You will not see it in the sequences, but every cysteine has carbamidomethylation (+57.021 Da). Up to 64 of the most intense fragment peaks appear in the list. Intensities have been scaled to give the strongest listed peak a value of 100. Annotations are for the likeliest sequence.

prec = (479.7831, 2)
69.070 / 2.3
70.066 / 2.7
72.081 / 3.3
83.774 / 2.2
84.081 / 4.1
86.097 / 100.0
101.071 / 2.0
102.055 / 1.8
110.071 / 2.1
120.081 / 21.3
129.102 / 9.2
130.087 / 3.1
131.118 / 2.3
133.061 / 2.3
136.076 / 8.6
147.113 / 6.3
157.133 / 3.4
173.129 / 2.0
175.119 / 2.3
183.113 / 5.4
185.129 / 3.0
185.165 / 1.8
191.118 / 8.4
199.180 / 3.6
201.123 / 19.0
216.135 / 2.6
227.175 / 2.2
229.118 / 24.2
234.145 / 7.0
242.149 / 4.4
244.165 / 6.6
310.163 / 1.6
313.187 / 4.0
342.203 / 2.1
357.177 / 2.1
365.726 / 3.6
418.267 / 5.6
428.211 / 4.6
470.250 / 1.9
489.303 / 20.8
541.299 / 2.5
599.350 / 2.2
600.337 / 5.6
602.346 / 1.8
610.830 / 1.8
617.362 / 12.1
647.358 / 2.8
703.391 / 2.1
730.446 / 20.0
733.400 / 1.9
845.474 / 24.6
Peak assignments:
147.113: y1 +K
234.145: y2 +S
418.267: y4 +LA
489.303: y5 +A
617.362: y6 +Q
730.446: y7 +L
365.726: y7 2+
845.474: y8 +D
229.118: b2 +ID
342.203: b3 +L
541.299: b5 +QA
129.102: y1-H2O
130.087: y1-NH3
216.135: y2-H2O
599.350: y6-H2O
600.337: y6-NH3
201.123: a2
157.133: internal AL-CO
185.129: internal AL
242.149: internal LQ
313.187: internal LQA
357.177: internal DLQ
428.211: internal DLQA
84.081: imm(K-NH3)
86.097: imm(L/I)
101.071: imm(Q)
Suggested sequence: IDLQALASK, 0.99
Modifications: none; Molecular formula: C42H75N11O14; Bond coverage: 7 of 8; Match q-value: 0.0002; From protein: Putative transcription elongation factor SPT5 homolog 1 (At4g08350, Q9STN3); Residues: 312-320; Protein's organism: Arabidopsis thaliana; Precursor neutral mass: 957.552 Da; Order not shown by the fragments: L6-A7

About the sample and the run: Organism of origin: Arabidopsis thaliana. Protein cleavage by trypsin. The mass spectrometer was Q Exactive HF. Multiply charged fragments may be listed at their singly charged m/z, since the data were charge-deconvoluted.